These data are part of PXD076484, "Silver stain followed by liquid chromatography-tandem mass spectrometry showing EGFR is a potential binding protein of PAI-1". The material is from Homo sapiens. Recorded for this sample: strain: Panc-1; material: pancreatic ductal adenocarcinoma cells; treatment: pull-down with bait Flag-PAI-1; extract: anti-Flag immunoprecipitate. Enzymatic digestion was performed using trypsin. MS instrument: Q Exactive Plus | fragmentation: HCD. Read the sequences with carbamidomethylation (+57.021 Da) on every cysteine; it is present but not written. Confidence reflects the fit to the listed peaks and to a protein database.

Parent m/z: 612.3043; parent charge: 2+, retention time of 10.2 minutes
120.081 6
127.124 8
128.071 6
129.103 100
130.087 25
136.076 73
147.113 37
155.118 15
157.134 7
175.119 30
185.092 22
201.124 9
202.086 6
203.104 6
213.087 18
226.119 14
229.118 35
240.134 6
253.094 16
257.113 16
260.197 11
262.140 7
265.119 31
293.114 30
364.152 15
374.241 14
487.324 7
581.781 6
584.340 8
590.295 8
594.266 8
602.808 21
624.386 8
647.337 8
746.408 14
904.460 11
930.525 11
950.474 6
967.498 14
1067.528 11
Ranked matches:
#1 [+26.0157]-TENNDHINLK, 0.85
Mass error: -0.1 ppm
Matched intensity: 40%
Cleavages seen: 7 of 9
Taxon: Homo sapiens
Precursor neutral mass: 1222.594 Da
Residues whose order the peaks leave open: N3-D5
Ions assigned: y1 at 147.113, y2 at 260.197, y3 at 374.241, y4 at 487.324, y5 at 624.386, y8 at 967.498, b1 at 128.071, b2 at 257.113, y1-H2O at 129.103, y1-NH3 at 130.087, y8-NH3 at 950.474, a2 at 229.118